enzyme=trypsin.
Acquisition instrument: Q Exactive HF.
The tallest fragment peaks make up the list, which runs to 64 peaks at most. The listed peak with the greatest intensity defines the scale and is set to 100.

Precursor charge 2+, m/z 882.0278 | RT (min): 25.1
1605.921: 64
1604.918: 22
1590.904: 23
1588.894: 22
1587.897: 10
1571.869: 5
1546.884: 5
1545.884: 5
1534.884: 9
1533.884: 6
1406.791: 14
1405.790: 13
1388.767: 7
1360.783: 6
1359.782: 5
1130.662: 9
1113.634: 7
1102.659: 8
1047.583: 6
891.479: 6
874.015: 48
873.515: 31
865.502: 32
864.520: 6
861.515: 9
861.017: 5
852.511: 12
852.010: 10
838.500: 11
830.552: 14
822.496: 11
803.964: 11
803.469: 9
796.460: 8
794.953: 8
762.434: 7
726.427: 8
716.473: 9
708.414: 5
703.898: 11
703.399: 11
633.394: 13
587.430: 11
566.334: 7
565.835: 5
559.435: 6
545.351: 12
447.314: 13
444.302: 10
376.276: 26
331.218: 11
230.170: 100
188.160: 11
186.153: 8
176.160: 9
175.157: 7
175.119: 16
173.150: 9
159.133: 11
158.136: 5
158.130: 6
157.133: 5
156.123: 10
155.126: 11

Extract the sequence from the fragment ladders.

A neutral mass of 1762.041 Da follows from the precursor at m/z 882.0278 with charge 2+.

y ions: C-terminus first, starting mass water plus a proton (19.018):
y1 376.276: +357.258 = K(+229.16)
y2 447.314: +71.038 = A
y3 633.394: +186.080 = W
y4 762.434: +129.040 = E
y5 891.479: +129.045 = E
y6 1047.583: +156.104 = R
End of the y ladder to MH+: 715.47 = possibly E + K(+229.16), after taking off the terminal +229.16

b series, reading in from the N-terminus, initial value a proton (1.007):
b1 587.430: +586.423 = K(+229.16) with the terminal +229.16
b2 716.473: +129.043 = E
b(n) 1130.662: +414.189 = an unassigned stretch
MH+ - H2O - last b ion: 614.38 = an unassigned stretch

The spectrum matches (+229.16)-K(+229.16)EREEWAK(+229.16), whose calculated mass is 1762.035 Da.

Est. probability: 99%
Annotation:
y1 +K(+229.16)	376.28
y2 +A	447.31
y3 +W	633.39
y4 +E	762.43
y5 +E	891.48
y6 +R	1047.58
b1 +(+229.16)-K(+229.16)	587.43
b2 +E	716.47
b5 +REE	1130.66
b5^2	565.84
b5-NH3	1113.63
a1	559.44
a5	1102.66
precursor-NH3^2	873.52
intact tag	230.17
b5^2 M+1	566.33
precursor-NH3^2 M+1	874.02